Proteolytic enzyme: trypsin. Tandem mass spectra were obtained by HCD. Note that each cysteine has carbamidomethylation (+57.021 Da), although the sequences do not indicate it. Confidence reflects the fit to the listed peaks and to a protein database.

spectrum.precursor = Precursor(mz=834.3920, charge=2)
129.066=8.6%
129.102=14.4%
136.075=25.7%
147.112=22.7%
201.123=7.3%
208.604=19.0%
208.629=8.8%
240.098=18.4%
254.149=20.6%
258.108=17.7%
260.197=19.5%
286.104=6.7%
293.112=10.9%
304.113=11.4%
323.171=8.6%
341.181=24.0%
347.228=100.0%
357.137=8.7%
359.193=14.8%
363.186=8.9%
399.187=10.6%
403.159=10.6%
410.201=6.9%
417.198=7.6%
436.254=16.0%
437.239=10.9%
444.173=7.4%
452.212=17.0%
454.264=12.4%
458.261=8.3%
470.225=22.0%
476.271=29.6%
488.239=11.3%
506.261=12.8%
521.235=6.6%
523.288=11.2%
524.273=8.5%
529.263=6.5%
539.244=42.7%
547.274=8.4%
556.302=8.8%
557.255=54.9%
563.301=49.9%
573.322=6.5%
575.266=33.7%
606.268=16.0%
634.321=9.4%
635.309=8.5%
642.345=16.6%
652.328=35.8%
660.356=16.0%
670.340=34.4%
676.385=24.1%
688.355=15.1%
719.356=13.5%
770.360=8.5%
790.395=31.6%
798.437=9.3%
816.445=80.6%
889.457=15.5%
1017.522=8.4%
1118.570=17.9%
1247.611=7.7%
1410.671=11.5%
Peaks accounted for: 147.112 [y1 +K], 363.186 [y3 +SE], 606.268 [y5 +NE], 719.356 [y6 +L], 790.395 [y7 +A], 889.457 [y8 +V], 1017.522 [y9 +Q], 1118.570 [y10 +T], 1247.611 [y11 +E], 1410.671 [y12 +Y], 258.108 [b2 +EQ], 129.102 [y1-H2O], 240.098 [b2-H2O], 403.159 [b3-H2O], 136.075 [Imm-Y]
Proposed sequence: EQYETQVALNESEK
Reliability: 99%
Modified residues: none
Formula: C70H110N18O29
Calculated monoisotopic mass: 1666.7686 Da
Matched intensity: 20%
Bond coverage: 10 of 13
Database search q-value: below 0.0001
Observed mass: 1666.769 Da